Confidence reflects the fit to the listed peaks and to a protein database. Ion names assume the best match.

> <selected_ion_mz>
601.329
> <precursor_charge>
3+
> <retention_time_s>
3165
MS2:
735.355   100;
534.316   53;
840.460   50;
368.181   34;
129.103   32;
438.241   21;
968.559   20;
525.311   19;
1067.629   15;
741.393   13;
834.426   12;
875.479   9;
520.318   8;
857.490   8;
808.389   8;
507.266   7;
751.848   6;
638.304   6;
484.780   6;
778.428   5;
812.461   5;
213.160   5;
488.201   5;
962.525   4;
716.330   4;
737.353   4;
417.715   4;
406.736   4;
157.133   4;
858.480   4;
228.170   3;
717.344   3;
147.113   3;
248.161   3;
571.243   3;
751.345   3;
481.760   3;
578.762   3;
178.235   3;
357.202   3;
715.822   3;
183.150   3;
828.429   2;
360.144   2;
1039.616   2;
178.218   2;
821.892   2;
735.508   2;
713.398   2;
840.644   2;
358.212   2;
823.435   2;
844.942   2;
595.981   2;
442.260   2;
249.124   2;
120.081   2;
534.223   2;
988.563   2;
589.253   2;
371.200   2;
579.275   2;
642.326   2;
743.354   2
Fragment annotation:
147.113 → y1
248.161 → y2
507.266 → y4
638.304 → y5
735.355 → y6
368.181 → y6 2+
834.426 → y7
417.715 → y7 2+
962.525 → y8
481.760 → y8 2+
844.942 → y14 2+
642.326 → b5
741.393 → b6
371.200 → b6 2+
840.460 → b7
968.559 → b8
484.780 → b8 2+
1067.629 → b9
534.316 → b9 2+
828.429 → b14 2+
129.103 → y1-H2O
358.212 → y3-H2O
717.344 → y6-H2O
823.435 → b7-NH3
525.311 → b9-H2O 2+
713.398 → a6
812.461 → a7
228.170 → VK internal
360.144 → PMM internal
488.201 → PMMQ internal
589.253 → PMMQT internal
Plausible peptides:
#1 LNEREVVKVPMMQTK - 0.99
Theoretical neutral mass: 1800.9590 Da; Share of listed intensity explained: 76%; Precursor neutral mass: 1800.965 Da

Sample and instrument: The protease here was trypsin. How were the spectra acquired? On Orbitrap Fusion Lumos, using HCD.